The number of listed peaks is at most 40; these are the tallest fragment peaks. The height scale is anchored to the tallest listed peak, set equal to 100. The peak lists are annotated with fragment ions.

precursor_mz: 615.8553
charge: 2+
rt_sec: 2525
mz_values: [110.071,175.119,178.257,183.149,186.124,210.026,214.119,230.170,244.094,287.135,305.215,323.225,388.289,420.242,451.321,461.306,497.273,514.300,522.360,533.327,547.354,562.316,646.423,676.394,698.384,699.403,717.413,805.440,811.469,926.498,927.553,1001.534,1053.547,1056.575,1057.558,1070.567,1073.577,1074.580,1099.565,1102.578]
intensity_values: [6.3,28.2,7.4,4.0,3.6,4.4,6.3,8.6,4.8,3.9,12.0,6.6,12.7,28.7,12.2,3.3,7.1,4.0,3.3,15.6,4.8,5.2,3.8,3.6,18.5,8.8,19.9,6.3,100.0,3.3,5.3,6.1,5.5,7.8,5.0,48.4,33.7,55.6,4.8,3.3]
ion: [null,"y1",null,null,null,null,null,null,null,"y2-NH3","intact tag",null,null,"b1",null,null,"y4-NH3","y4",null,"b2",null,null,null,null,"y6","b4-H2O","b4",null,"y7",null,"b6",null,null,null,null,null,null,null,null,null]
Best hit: [TMTpro]-DLPSPIER
Confidence: very high, 99%
Molecular formula: C48[13C]7H92N12[15N]2O17 | Monoisotopic mass: 1229.6940 Da | Matched intensity: 47% | Bond coverage: 5 of 7 | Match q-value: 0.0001

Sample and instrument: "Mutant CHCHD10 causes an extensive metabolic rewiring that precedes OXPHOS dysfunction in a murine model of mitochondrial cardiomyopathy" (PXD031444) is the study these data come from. The sample was sourced from Mus musculus. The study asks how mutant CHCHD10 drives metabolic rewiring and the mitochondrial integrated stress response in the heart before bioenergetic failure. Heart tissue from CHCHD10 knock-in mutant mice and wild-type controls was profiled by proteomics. The sample: material: heart. Proteins were cut into peptides with trypsin. Mass spectrometer Orbitrap Fusion Lumos, fragmentation HCD.